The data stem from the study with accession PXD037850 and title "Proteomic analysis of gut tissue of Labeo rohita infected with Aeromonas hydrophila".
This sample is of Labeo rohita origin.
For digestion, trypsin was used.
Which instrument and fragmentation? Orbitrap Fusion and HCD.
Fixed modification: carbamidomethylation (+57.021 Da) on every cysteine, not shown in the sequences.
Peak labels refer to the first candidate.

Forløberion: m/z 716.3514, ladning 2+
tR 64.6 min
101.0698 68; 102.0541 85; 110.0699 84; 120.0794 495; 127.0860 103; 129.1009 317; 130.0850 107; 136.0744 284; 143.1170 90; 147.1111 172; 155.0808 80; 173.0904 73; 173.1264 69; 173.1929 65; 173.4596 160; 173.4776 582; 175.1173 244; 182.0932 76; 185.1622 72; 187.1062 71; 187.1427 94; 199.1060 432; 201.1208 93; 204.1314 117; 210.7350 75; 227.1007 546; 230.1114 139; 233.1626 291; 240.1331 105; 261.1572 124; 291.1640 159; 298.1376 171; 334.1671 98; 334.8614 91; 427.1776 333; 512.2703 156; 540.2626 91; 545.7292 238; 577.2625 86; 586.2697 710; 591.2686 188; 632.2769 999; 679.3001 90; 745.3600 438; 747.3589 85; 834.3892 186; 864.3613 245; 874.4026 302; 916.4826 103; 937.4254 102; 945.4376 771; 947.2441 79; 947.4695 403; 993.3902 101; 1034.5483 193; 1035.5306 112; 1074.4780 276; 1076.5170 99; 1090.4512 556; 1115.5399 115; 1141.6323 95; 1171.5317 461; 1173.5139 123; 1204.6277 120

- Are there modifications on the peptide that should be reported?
  None to report.

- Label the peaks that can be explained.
  175.1173 -> y1, 632.2769 -> y5, 745.3600 -> y6, 874.4026 -> y7, 945.4376 -> y8, 1074.4780 -> y9, 1171.5317 -> y10, 586.2697 -> y10(2+), 261.1572 -> b2, 577.2625 -> y10-H2O(2+), 233.1626 -> a2, 298.1376 -> PEA internal, 427.1776 -> PEAE internal, 540.2626 -> PEAEL internal, 102.0541 -> immonium E, 120.0794 -> immonium F

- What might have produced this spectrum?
  1. FLPEAELPECAR (99%)

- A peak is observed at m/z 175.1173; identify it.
  You are looking at y1 at m/z 175.1173, which corresponds to the last residue (R), charge 1+.